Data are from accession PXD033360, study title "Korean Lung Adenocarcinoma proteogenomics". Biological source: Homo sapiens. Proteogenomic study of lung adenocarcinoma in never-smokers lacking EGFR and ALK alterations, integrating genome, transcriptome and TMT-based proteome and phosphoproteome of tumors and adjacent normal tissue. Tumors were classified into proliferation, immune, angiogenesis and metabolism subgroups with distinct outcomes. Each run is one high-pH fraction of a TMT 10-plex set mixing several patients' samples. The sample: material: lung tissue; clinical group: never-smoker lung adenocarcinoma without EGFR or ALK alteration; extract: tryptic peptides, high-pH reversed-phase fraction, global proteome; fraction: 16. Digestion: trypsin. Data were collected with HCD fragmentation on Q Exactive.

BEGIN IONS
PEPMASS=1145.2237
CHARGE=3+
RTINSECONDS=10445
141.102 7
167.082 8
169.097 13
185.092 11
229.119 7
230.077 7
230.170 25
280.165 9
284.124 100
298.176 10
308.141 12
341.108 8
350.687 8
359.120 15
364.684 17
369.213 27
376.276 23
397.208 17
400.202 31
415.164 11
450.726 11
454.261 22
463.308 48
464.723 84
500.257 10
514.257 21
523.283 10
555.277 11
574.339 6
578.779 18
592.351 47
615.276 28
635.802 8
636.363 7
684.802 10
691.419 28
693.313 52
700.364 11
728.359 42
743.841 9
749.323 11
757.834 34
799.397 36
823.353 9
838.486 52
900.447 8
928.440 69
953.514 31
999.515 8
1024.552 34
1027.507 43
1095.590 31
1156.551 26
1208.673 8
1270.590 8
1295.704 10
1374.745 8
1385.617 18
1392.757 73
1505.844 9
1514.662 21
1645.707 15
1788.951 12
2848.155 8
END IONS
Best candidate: unassigned